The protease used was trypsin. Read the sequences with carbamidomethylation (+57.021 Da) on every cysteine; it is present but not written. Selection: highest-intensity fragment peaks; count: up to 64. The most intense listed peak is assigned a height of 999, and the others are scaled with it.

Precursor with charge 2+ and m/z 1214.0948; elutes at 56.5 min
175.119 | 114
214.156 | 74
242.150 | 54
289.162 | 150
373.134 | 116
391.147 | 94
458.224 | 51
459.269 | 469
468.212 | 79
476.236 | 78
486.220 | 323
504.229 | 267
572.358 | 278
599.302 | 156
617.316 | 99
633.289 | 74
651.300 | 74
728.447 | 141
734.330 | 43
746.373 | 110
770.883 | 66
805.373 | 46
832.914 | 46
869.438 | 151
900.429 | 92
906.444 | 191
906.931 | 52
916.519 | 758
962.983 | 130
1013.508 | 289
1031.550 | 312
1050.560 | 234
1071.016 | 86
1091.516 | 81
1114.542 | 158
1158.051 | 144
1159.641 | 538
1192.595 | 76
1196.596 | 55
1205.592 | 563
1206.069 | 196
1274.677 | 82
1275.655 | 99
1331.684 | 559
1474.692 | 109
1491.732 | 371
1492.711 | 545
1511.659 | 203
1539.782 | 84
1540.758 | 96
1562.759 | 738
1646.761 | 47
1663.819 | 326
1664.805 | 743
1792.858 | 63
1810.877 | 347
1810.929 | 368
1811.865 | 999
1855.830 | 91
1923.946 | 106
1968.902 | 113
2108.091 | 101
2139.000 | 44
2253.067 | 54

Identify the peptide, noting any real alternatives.
1) ISSDTIFTACGDKDSTGVIGINR - 0.99

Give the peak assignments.
  175.119 y1
  289.162 y2
  459.269 y4
  572.358 y5
  728.447 y7
  916.519 y9
  1031.550 y10
  1159.641 y11
  1274.677 y12
  1331.684 y13
  1491.732 y14
  746.373 y14²⁺
  1562.759 y15
  1663.819 y16
  1810.877 y17
  1923.946 y18
  504.229 b5
  617.316 b6
  1511.659 b14
  1855.830 b18
  1968.902 b19
  2139.000 b21
  2253.067 b22
  1474.692 y14-NH3
  1646.761 y16-NH3
  1792.858 y17-H2O
  486.220 b5-H2O
  599.302 b6-H2O
  476.236 a5
  1205.592 parent-NH3²⁺
  391.147 internal-SSDT

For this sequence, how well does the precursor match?
theoretical_mz=1214.0947; error=+0.1 ppm.

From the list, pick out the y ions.
y1, y2, y4, y5, y7, y9, y10, y11, y12, y13, y14, y15, y16, y17 and y18.

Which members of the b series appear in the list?
b5, b6, b14, b18, b19, b21 and b22.

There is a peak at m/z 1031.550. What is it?
Ion: y10. m/z: 1031.550. Corresponds to the last 10 residues (DSTGVIGINR), charge 1+.